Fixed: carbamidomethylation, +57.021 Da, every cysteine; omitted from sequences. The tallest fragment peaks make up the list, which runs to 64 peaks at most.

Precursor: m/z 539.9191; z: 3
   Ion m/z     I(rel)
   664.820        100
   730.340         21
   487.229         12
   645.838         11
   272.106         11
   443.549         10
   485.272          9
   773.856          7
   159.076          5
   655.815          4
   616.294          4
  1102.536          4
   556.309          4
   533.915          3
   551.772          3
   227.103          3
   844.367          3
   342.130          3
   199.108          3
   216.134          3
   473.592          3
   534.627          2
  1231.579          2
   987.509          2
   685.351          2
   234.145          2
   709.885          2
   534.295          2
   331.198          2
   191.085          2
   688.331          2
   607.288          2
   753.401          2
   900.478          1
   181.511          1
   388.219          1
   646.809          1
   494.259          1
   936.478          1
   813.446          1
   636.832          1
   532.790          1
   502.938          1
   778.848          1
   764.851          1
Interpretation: ASMPEDSSKEAPGPSK (very high)
Mods: none; Molecular formula: C66H108N18O27S; Precursor error: +0.2 ppm; Share of listed intensity explained: 87%; Organism: Chlamydomonas reinhardtii; Observed mass: 1616.735 Da
Fragment assignments:
159.076	b2
199.108	int(PE-CO)
216.134	y2-H2O
227.103	int(PE)
234.145	y2
272.106	b3-H2O
331.198	y3
342.130	int(PED)
388.219	y4
443.549	y13 3+
485.272	y5
487.229	y14 3+
494.259	y10 2+
533.915	precursor-H2O 3+
551.772	y11 2+
556.309	y6
607.288	y12-H2O 2+
616.294	y12 2+
655.815	y13-H2O 2+
664.820	y13 2+
685.351	y7
730.340	y14 2+
764.851	y15-H2O 2+
773.856	y15 2+
813.446	y8
900.478	y9
987.509	y10
1102.536	y11
1231.579	y12

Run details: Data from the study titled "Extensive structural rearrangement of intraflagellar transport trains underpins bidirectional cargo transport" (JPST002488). Sample organism: Chlamydomonas reinhardtii. Recorded for this sample: strain: CC-4422 (dhc1b-3, mt+); genotype: dhc1b-3 temperature-sensitive dynein-2 heavy chain mutant; material: cilia; treatment: 34 °C for 10 hours, in situ DSSO cross-linking; medium: Tris-acetate-phosphate (TAP); extract: DSSO cross-linked peptides, size exclusion chromatography fraction; fraction: SEC B12. Proteins were proteolysed with trypsin. Spectra were acquired on Orbitrap Eclipse.